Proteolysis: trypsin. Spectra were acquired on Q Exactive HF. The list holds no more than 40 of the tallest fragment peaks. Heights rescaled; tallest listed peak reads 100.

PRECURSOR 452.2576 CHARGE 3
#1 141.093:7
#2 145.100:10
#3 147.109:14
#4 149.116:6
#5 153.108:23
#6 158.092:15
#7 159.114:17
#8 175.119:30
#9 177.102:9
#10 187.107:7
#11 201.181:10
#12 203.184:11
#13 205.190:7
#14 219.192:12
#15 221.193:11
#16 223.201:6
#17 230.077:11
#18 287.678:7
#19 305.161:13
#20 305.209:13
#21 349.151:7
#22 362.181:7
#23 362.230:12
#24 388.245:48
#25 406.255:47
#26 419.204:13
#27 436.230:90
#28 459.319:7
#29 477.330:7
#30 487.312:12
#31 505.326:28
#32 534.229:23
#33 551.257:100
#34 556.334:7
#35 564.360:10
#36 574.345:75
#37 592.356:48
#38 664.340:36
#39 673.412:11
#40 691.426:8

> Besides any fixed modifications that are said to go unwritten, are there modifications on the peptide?
Yes, as follows: an iTRAQ 8-plex tag on the N-terminus and deamidation on N6.

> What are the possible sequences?
(+304.21)-TVSVLN(+0.98)GGFR, firm, 99%

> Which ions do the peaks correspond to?
y1-NH3	158.092
int(VS-CO)	159.114
y1	175.119
int(VS)	187.107
int(N(+0.98)GG)	230.077
y2-NH3	305.161
intact tag	305.209
y3-NH3	362.181
b1	406.255
y4-NH3	419.204
y4	436.230
a2	477.330
b2-H2O	487.312
b2	505.326
y5-NH3	534.229
y5	551.257
a3	564.360
b3-H2O	574.345
b3	592.356
y6	664.340
b4-H2O	673.412
b4	691.426

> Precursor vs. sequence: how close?
From the calculated m/z, 452.2592, an error of -3.6 ppm follows.